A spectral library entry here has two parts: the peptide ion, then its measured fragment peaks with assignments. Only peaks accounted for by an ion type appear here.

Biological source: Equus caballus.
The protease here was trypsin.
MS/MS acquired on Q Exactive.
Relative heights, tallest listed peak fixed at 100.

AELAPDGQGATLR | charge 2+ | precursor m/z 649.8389
201.087 100.0 <b(2)>
175.119 86.1 <y(1)>
914.470 55.7 <y(9)>
314.171 37.8 <b(3)>
173.092 36.2 <a(2)>
702.388 33.7 <y(7)>
817.416 28.9 <y(8)>
Reliability: near certain

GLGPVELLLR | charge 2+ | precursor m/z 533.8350
143.118 100.0 <a(2)>
643.414 69.2 <y(5)>
175.119 54.7 <y(1)>
514.371 37.5 <y(4)>
742.483 36.6 <y(6)>
896.557 34.1 <y(8)>
171.113 28.7 <b(2)>
401.287 21.8 <y(3)>
839.535 14.5 <y(7)>
Reliability: near certain

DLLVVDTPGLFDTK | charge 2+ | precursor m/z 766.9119
229.118 100.0 <b(2)>
201.124 59.6 <a(2)>
342.202 46.7 <b(3)>
777.413 25.1 <y(7)>
199.181 16.3 <LL-CO internal>
530.261 15.2 <PGLFD internal>
510.256 12.4 <y(4)>
185.165 12.0 <LV-CO internal>
878.458 11.8 <y(8)>
147.113 11.1 <y(1)>
248.161 10.4 <y(2)>
268.166 10.4 <PGL internal>
130.087 10.3 <y(1)-NH3>
441.271 9.9 <b(4)>
1092.562 9.7 <y(10)>
227.176 9.0 <LL internal>
993.487 8.4 <y(9)>
213.160 8.0 <LV internal>
363.187 6.8 <y(3)>
233.165 6.2 <LF-CO internal>
1191.617 5.9 <y(11)>
155.082 5.0 <PG internal>
261.160 4.9 <LF internal>
759.407 4.6 <y(7)-H2O>
631.307 3.0 <PGLFDT internal>
Reliability: near certain

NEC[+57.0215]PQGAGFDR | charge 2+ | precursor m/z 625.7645
847.405 100.0 <y(8)>
175.119 82.3 <y(1)>
133.043 77.6 <C(cam) immonium>
622.295 50.8 <y(6)>
244.093 50.2 <b(2)>
216.098 44.8 <a(2)>
226.083 35.7 <b(2)-H2O>
226.119 25.9 <PQ internal>
404.124 22.3 <b(3)>
494.235 20.0 <y(4)>
Reliability: near certain